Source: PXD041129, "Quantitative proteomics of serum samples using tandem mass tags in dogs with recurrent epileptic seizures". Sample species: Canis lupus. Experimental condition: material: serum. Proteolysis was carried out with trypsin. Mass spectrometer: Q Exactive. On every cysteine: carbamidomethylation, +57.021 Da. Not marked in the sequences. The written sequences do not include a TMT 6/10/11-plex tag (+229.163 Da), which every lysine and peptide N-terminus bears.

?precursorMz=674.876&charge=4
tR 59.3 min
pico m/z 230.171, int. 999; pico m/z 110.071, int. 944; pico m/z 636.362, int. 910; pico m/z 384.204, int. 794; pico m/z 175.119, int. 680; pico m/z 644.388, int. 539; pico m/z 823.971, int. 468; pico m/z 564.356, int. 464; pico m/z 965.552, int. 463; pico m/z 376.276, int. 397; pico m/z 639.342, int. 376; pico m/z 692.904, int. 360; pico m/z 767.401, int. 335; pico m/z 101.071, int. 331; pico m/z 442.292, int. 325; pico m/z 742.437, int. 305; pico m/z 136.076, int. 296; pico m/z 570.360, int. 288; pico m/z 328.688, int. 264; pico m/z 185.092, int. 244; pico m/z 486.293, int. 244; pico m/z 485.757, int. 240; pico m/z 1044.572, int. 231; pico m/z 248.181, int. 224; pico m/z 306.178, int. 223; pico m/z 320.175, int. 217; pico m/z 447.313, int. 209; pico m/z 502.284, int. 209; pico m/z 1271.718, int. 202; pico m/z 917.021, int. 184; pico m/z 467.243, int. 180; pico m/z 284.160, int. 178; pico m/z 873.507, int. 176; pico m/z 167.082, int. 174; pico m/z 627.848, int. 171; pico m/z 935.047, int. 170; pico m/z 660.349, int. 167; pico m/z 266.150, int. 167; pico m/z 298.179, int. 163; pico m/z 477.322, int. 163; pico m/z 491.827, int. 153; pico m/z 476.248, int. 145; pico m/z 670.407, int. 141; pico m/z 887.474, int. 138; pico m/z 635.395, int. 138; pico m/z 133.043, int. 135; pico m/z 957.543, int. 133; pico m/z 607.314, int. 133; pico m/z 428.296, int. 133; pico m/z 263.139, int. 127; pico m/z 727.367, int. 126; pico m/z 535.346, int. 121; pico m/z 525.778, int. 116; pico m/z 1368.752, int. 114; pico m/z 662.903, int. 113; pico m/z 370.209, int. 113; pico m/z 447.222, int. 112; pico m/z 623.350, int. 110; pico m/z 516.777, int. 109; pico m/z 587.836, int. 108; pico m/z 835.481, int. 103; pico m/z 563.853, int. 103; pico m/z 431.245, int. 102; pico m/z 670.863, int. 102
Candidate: no peptide assigned
Neutral mass: 2695.475 Da